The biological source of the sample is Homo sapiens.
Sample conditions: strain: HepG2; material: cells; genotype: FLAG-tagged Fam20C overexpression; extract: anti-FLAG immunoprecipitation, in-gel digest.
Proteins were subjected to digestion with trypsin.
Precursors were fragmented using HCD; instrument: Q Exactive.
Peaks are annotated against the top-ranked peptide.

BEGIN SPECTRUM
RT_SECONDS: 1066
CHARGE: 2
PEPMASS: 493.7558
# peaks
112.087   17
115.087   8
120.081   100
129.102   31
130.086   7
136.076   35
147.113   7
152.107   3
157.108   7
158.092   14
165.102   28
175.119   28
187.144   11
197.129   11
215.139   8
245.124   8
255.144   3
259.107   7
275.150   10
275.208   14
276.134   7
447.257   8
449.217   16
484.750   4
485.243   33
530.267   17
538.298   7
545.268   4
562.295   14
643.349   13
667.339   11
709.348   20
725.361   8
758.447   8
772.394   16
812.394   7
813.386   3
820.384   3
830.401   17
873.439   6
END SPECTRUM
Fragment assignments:
175.119 → y1 +R
538.298 → y4 +LYS
667.339 → y5 +E
830.401 → y6 +Y
449.217 → b3 +RYE
562.295 → b4 +L
725.361 → b5 +Y
812.394 → b6 +S
157.108 → y1-H2O
158.092 → y1-NH3
245.124 → y2-NH3
545.268 → b4-NH3
484.750 → p-H2O++
485.243 → p-NH3++
112.087 → Imm-R-NH3
136.076 → Imm-Y
Peptide: RYELYSR
Confidence in the match: 99%
Molecular formula: C44H67N13O13
Monoisotopic mass: 985.4981 Da
Explained intensity: 40%
Backbone bonds with an ion: 6 of 6
Protein: Extracellular serine/threonine protein kinase FAM20C (FAM20C, Q8IXL6)
Residues: 235-241
Precursor neutral mass: 985.497 Da
Termini: one end was not made by the enzyme